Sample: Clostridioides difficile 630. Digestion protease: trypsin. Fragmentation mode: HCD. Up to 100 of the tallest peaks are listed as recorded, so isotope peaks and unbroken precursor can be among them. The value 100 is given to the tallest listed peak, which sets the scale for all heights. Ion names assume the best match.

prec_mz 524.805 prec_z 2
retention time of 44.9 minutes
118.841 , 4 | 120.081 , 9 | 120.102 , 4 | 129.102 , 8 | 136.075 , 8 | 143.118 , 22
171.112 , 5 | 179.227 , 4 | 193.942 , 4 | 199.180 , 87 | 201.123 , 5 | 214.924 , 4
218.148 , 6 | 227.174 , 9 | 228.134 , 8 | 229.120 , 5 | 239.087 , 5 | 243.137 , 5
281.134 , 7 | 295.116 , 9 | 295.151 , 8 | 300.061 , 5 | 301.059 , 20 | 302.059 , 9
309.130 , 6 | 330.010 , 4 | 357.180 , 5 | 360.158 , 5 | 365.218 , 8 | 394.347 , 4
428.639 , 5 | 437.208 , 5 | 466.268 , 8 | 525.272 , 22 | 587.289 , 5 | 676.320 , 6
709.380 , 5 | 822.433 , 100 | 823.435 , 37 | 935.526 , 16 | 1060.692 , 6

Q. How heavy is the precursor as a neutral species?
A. 1047.595 Da, obtained as 2 × (m/z − 1.00728).

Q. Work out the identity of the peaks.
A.
m/z 218.148: y2
m/z 365.218: y3
m/z 466.268: y4
m/z 822.433: y8
m/z 935.526: y9
m/z 227.174: b2
m/z 129.102: y1-H2O
m/z 201.123: y2-NH3
m/z 199.180: a2
m/z 143.118: internal LG-CO
m/z 171.112: internal LG
m/z 228.134: internal LGG
m/z 120.081: immonium F
m/z 823.435: y8 isotope

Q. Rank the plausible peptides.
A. LLGGLETFAK
How sure: 99%

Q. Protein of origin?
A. PTS system, glucose-like IIBC component (CD630_25100, Q182J8), residues 5 to 14.

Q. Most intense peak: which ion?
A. Ion: y8. m/z: 822.433. Corresponds to the last 8 residues (GGLETFAK), charge 1+.

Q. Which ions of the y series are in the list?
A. y2, y3, y4, y8 and y9.